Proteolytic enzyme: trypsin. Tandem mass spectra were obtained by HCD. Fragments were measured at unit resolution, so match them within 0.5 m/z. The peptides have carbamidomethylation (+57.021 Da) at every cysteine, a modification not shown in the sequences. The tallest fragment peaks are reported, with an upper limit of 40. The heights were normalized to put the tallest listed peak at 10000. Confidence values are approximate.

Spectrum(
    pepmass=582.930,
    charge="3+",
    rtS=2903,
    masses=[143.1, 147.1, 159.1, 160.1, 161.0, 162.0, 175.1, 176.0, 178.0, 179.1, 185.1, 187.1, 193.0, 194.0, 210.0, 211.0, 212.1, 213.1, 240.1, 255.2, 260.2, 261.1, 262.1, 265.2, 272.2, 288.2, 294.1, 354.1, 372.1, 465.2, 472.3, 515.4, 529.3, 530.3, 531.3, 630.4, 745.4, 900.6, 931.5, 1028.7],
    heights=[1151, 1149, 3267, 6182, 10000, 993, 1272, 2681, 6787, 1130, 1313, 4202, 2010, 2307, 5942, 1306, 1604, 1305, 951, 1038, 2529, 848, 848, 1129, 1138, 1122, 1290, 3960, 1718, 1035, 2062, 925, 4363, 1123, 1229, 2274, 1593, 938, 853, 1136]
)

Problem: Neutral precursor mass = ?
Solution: 1745.768 Da, from (m/z − 1.00728) × 3.

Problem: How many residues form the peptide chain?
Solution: 14 residues.

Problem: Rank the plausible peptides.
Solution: TLDTEQQWDTPCPR 0.99

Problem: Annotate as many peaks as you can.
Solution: 529.3: y4; 187.1: a2; 159.1: W immonium; 630.4: y5; 745.4: y6; 175.1: y1; 272.2: y2; 265.2: y4++; 255.2: y2-NH3; 931.5: y7

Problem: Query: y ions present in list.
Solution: y1, y2, y4, y5, y6 and y7.

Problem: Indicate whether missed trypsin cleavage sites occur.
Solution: None present.